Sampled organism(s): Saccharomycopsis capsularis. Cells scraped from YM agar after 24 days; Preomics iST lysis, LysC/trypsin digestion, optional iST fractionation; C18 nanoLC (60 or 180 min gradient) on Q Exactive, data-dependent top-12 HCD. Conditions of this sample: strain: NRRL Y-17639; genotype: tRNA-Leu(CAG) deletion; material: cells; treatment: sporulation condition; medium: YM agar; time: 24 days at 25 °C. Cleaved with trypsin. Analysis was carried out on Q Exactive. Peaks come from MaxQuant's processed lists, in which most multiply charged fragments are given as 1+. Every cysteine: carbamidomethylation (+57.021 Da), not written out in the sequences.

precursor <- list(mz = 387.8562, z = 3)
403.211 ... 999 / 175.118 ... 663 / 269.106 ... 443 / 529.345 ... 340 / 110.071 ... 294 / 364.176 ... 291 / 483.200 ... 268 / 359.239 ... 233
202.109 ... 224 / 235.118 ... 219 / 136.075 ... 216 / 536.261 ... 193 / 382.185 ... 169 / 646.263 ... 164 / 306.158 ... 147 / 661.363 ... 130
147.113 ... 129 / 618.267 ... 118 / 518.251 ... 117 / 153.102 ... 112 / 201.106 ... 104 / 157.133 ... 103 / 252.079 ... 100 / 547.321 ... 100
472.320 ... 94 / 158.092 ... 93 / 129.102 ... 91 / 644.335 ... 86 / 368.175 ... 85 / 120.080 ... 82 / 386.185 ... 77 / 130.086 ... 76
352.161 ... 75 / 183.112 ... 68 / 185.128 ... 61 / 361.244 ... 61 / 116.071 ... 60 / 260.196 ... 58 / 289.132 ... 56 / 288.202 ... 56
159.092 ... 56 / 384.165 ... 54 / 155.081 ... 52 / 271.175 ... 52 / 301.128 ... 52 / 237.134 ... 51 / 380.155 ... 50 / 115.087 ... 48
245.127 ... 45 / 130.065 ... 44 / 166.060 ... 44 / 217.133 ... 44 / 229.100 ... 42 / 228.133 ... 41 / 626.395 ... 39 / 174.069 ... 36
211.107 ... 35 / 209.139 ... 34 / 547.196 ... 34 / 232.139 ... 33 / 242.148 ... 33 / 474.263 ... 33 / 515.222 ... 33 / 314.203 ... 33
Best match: MHVDYIPMR
Posterior probability: 99%
Mods: none | Calculated monoisotopic mass: 1160.5471 Da | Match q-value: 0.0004 | From protein: hydroxyacylglutathione hydrolase (DASC09_052520, A0AAV5QU57) | Protein positions: 24-32
Marked peaks: 175.118 (y1); 306.158 (y2); 403.211 (y3); 202.109 (y3^2); 269.106 (b2); 368.175 (b3); 483.200 (b4); 646.263 (b5); 158.092 (y1-NH3); 289.132 (y2-NH3); 386.185 (y3-NH3); 618.267 (a5); 201.106 (int(PM-CO)); 209.139 (int(HV-CO)); 229.100 (int(PM)); 237.134 (int(HV)); 352.161 (int(HVD)); 515.222 (int(HVDY)); 110.071 (immonium H); 136.075 (immonium Y)